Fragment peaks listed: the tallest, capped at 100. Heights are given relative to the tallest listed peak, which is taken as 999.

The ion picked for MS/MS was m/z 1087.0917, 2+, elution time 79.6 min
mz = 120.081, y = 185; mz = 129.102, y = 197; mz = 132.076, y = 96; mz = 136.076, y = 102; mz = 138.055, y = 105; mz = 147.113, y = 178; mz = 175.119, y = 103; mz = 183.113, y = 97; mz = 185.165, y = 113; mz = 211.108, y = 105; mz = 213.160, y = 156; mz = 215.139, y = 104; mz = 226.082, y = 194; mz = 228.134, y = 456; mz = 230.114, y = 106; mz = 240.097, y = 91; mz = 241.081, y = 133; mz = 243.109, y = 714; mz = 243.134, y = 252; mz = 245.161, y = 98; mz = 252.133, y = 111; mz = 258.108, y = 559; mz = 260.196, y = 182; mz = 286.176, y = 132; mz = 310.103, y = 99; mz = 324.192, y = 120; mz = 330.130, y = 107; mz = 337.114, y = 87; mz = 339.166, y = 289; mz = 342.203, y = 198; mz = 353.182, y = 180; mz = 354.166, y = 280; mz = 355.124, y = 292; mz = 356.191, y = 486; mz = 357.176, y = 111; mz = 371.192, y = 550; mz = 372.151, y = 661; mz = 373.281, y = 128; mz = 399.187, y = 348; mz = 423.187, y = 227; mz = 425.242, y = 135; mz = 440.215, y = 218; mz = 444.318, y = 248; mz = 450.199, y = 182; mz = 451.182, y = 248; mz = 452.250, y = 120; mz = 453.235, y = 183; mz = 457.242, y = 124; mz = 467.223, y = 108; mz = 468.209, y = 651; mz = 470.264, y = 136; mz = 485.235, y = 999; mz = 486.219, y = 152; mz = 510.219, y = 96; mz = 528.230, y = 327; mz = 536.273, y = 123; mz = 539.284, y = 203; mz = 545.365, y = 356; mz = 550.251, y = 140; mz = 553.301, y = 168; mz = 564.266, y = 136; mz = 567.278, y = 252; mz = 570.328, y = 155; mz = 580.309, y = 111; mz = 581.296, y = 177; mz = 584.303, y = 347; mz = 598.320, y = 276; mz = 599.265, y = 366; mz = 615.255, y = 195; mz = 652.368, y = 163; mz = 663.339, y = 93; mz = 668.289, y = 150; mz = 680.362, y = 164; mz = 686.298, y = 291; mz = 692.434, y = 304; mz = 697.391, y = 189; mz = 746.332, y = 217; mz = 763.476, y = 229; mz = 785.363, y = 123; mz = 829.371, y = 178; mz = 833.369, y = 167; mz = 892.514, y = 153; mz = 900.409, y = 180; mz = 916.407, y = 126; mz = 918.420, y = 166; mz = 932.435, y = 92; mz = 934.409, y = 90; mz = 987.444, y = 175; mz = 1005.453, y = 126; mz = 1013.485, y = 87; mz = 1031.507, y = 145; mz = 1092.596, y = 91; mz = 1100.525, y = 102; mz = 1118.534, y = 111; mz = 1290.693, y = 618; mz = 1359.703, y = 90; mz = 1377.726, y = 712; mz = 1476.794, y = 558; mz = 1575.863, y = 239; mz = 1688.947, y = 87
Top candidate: LNQELVVSPTAEEAFTALLK
ID confidence: secure, 99%
Modifications: none
Error: +0.5 ppm
Matched intensity: 55%
Bond coverage: 16 of 19
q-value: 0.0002
Organism: Treponema denticola
Observed mass: 2172.169 Da
Assigned peaks: 147.113 y1, 260.196 y2, 373.281 y3, 444.318 y4, 545.365 y5, 692.434 y6, 763.476 y7, 892.514 y8, 1092.596 y10, 1290.693 y12, 1377.726 y13, 1476.794 y14, 1575.863 y15, 1688.947 y16, 228.134 b2, 356.191 b3, 485.235 b4, 598.320 b5, 697.391 b6, 129.102 y1-H2O, 1359.703 y13-H2O, 211.108 b2-NH3, 339.166 b3-NH3, 467.223 b4-H2O, 468.209 b4-NH3, 580.309 b5-H2O, 581.296 b5-NH3, 680.362 b6-NH3, 457.242 a4, 570.328 a5, 286.176 int(VVS), 324.192 int(ELV-H2O), 330.130 int(AEE), 342.203 int(ELV), 353.182 int(QEL-H2O), 357.176 int(SPTA), 371.192 int(QEL), 372.151 int(NQE), 399.187 int(PTAE), 470.264 int(QELV), 528.230 int(PTAEE), 599.265 int(PTAEEA), 120.081 imm(F)

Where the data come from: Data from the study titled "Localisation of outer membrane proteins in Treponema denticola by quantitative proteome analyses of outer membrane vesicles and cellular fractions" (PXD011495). Derived from Treponema denticola ATCC 35405. Digestion protease: trypsin. Which instrument? Q Exactive.